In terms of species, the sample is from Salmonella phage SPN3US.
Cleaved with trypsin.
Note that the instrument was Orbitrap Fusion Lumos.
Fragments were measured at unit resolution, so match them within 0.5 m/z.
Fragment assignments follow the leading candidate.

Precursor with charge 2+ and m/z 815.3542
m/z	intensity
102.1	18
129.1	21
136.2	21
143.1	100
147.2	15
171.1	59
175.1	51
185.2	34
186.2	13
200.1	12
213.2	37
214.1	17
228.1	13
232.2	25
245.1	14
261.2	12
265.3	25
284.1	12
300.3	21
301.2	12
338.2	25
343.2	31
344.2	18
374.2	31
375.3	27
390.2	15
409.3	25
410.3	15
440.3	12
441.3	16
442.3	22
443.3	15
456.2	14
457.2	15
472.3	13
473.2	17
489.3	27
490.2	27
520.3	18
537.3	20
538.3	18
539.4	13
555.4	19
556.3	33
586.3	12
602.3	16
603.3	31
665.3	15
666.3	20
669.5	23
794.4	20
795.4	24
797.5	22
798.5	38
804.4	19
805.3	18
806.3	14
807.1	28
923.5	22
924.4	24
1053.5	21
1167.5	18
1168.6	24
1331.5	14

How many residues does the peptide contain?
Its length is 13 residues.

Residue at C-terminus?
Arginine [R].

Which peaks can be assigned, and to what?
175.1,y1
338.2,y2
409.3,y3
537.3,y4
665.3,y5
794.4,y6
923.5,y7
1167.5,y9
171.1,b2
300.3,b3
520.3,y4-17
143.1,a2
136.2,immonium Y

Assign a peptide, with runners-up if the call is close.
GIEYDEEEQQAYR
Match confidence: confident